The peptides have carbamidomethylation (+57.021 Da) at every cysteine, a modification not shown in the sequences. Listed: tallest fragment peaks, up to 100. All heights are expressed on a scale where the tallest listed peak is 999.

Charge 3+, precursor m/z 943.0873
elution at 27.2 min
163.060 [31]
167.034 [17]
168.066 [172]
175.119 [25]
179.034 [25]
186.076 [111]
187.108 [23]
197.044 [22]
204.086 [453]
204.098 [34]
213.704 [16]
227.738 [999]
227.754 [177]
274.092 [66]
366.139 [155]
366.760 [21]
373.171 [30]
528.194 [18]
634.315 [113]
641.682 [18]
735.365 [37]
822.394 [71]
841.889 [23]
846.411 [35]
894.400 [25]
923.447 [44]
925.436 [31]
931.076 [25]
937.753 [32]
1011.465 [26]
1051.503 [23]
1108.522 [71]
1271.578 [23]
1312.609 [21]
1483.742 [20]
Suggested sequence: SADVTTSSYVDTQNSYGGATSTPSSTSR
Posterior probability: 90%
Theoretical neutral mass: 2826.2428 Da; Share of listed intensity explained: 15%; Bond coverage: 10 of 27; Observed mass: 2826.240 Da; Order not fixed by the main ion series: S1-V4, T5-V10, D11-S15, G18-A19, P23-S27
Annotated peaks: {"y(1)": 175.119, "b(4)": 373.171, "y(6)": 634.315, "y(7)": 735.365, "y(8)": 822.394, "y(9)": 923.447, "b(10)": 1011.465, "y(11)": 1051.503, "y(12)": 1108.522, "y(13)": 1271.578}

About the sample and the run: The digest was prepared with trypsin. MS/MS fragmentation: HCD.